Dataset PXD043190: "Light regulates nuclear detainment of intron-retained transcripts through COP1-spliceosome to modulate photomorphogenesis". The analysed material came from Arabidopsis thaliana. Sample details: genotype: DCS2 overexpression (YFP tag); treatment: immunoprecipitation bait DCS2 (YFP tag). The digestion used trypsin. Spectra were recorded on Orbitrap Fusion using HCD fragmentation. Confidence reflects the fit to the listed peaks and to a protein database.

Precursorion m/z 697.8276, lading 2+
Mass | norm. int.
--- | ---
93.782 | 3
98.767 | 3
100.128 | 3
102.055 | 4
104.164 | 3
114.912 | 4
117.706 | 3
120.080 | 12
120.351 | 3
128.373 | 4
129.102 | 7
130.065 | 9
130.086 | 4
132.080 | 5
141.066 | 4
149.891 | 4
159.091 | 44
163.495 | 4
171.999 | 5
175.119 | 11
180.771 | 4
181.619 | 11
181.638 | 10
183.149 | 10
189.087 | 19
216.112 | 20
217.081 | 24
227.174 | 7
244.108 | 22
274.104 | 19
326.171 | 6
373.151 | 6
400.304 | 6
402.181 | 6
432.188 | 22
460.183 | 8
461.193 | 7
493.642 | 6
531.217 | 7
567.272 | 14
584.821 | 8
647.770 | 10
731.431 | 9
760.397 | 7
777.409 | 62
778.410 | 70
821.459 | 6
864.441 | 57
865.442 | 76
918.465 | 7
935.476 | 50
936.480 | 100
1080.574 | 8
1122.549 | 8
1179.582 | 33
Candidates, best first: {"SEGWASPLGGFMR": "99%"}
PTMs: none | Chemical formula: C62H91N17O18S | Calculated monoisotopic mass: 1393.6449 Da | Precursor error: -3.0 ppm | Explained intensity: 41% | Cleavages seen: 7 of 12 | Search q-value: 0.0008 | Source protein: ATP sulfurylase 1, chloroplastic (APS1, Q9LIK9) | Position in protein: 95-107 | Observed mass: 1393.641 Da | Order not shown by the fragments: S1-E2, P7-L8, G9-M12
Interpreted peaks: 175.119 (y1); 567.272 (y5); 777.409 (y7); 864.441 (y8); 935.476 (y9); 217.081 (b2); 274.104 (b3); 460.183 (b4); 531.217 (b5); 189.087 (a2); 432.188 (a4); 373.151 (internal-EGW); 102.055 (imm E); 120.080 (imm F); 159.091 (imm W)